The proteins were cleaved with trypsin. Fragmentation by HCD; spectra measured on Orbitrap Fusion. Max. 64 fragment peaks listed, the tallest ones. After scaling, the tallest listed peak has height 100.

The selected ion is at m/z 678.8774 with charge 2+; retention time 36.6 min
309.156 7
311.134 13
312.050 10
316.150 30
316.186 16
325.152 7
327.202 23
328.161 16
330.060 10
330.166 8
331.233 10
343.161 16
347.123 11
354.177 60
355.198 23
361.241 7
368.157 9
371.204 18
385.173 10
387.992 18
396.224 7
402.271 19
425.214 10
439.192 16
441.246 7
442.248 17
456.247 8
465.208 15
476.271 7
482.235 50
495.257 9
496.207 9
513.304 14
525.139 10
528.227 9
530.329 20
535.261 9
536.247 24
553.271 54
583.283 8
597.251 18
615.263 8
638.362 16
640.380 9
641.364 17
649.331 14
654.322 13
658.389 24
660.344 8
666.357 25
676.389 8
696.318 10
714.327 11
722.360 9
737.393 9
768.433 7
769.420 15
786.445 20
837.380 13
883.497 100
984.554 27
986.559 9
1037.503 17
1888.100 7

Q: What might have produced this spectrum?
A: SATLTPQQQALAK [99%]

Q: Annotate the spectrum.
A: 331.23 [y3 +LAK], 402.27 [y4 +A], 530.33 [y5 +Q], 658.39 [y6 +Q], 786.45 [y7 +Q], 883.50 [y8 +P], 442.25 [y8(2+)], 984.55 [y9 +T], 513.30 [y5-NH3], 641.36 [y6-NH3], 769.42 [y7-NH3], 355.20 [b4-H2O], 456.25 [b5-H2O], 316.19 [TLT internal], 328.16 [QQA internal], 354.18 [PQQ internal], 441.25 [QQAL internal], 482.24 [PQQQ internal], 553.27 [PQQQA internal], 666.36 [PQQQAL internal]

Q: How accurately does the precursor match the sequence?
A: The theoretical value, m/z 678.8777, yields a relative error of -0.5 ppm.

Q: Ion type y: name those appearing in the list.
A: y3, y4, y5, y6, y7, y8 and y9.

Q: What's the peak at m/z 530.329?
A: The peak at m/z 530.329 is the ion y5, which here means the last 5 residues (QALAK), charge 1+.

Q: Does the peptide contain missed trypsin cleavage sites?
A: Count: 0.